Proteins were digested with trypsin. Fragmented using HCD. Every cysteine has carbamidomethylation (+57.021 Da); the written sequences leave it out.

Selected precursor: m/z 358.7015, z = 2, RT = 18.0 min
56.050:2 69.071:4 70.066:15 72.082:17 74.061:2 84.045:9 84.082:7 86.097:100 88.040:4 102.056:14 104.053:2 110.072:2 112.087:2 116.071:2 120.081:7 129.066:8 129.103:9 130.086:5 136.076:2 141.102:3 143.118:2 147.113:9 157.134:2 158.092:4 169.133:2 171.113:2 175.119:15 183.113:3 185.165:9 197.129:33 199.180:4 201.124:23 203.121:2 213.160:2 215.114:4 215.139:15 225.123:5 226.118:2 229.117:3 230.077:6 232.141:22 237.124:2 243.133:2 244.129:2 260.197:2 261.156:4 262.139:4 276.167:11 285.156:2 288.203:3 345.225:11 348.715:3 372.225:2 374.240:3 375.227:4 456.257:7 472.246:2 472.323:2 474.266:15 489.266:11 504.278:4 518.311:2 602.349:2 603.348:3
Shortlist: {"NGVADIK": 0.30, "NLGDGLK": 0.25}
More than one peptide fits the precursor and some of the fragments.
Peak labels, taking the likeliest candidate: 147.11 y1; 260.20 y2; 375.23 y3; 602.35 y6; 129.10 y1-18; 130.09 y1-17; 72.08 immonium V; 84.08 immonium K-17; 86.10 immonium L/I; 88.04 immonium D